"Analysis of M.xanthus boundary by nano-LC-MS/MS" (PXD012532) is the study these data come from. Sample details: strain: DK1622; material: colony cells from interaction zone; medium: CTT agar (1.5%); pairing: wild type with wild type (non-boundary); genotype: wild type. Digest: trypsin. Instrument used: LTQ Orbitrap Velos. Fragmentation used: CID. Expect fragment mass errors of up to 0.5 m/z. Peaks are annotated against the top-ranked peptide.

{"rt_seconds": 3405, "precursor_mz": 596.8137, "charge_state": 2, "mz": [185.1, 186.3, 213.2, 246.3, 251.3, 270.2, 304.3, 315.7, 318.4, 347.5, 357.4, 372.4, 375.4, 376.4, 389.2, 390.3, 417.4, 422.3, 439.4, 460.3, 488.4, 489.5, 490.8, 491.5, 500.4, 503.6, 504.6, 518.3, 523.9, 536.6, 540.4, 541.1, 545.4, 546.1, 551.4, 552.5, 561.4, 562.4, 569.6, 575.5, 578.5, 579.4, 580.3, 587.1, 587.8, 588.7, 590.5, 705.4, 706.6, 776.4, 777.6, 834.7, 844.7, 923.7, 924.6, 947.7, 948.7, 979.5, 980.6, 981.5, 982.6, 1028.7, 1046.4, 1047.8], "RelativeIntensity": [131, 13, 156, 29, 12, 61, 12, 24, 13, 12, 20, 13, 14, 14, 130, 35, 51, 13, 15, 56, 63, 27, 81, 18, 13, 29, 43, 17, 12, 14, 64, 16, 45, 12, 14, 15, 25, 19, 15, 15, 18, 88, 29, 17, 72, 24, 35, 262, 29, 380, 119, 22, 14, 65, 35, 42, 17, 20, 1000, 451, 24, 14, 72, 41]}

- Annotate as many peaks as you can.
  246.3 y2, 503.6 y4, 590.5 y5, 705.4 y6, 776.4 y7, 923.7 y8, 980.6 y9, 490.8 y9^2, 540.4 y10^2, 213.2 b2, 270.2 b3, 417.4 b4, 488.4 b5, 947.7 b9, 1046.4 b10, 185.1 a2, 489.5 b5 13C, 777.6 y7 13C, 924.6 y8 13C, 948.7 b9 13C, 981.5 y9 13C

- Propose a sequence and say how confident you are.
  LVGFADSQEVK - high, 99%